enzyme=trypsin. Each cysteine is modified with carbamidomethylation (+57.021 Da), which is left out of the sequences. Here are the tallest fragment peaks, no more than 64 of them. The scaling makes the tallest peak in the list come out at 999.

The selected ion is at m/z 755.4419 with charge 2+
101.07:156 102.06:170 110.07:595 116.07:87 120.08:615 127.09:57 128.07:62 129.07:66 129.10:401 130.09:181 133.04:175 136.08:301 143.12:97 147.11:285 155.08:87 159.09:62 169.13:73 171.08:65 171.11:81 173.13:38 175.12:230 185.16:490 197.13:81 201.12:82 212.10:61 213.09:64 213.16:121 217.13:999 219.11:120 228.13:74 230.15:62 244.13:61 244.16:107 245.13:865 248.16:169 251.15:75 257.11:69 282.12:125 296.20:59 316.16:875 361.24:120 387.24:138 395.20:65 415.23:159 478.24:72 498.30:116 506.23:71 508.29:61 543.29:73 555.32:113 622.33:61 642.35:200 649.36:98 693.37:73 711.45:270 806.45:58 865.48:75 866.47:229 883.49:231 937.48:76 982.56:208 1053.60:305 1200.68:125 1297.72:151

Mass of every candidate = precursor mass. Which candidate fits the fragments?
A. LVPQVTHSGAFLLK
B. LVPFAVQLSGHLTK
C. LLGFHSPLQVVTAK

Chosen: B (LVPFAVQLSGHLTK). Match counts for b and y ions: 5 for A, 13 for B and 3 for C.

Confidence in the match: 99%
What each peak is: immonium Q (101.07), immonium H (110.07), immonium F (120.08), y1-18 (129.10), y1-17 (130.09), y1 (147.11), a2 (185.16), b2 (213.16), y2-18 (230.15), y2 (248.16), internal SGH (282.12), internal PFA (316.16), y3 (361.24), internal LSGH (395.20), internal VPFA (415.23), y4 (498.30), internal PFAVQ (543.29), y5 (555.32), y6 (642.35), y12(2+) (649.36), y8-18 (865.48), y8-17 (866.47), y8 (883.49), y9 (982.56), y10 (1053.60), y11 (1200.68), y12 (1297.72)